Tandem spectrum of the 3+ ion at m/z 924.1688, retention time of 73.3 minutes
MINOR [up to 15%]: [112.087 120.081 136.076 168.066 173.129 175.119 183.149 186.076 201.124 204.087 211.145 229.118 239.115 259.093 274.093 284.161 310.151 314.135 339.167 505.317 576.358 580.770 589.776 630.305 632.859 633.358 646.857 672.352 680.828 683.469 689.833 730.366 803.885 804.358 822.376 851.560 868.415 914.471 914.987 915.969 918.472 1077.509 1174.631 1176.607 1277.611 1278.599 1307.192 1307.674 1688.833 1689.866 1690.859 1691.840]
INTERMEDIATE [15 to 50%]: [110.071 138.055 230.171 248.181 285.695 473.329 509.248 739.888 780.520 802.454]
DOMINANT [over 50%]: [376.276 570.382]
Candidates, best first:
- THAAGAPSEPSATVTVEELAAPLPPK(tmt) (very strong)
Mods: a TMT 6/10/11-plex tag on K26; Calculated monoisotopic mass: 2769.4752 Da; Share of listed intensity explained: 59%; Bonds covered: 15 of 25; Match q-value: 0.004; From protein: Alpha-1-B glycoprotein (A1BG, A0A8I3MIF9); Residues: 280-305; Organism: Canis lupus; Residues the ladder does not order: T1-H2, A4-A6, P7-E9, P10-T13, V16-E17, L19-A20
Identified fragments:
mz,ion
376.276,y_1
473.329,y_2
570.382,y_3
285.695,y_3^2
683.469,y_4
780.520,y_5
851.560,y_6
239.115,b_2
310.151,b_3
509.248,b_6
822.376,b_9
589.776,b_13^2
1277.611,b_14
689.833,b_15^2
803.885,b_17^2
868.415,b_18^2
804.358,b_9-18
580.770,b_13-18^2
630.305,b_14-18^2
680.828,b_15-18^2
730.366,b_16-18^2
173.129,int TV-28
183.149,int PL-28
201.124,int TV
211.145,int PL
229.118,int VE
259.093,int EE
314.135,int PSE
110.071,imm H
230.171,intact tag

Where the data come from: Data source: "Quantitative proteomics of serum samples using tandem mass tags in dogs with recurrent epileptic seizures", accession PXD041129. The biological material was derived from Canis lupus. Conditions of this sample: material: serum. Enzyme: trypsin. For these measurements the instrument was Q Exactive.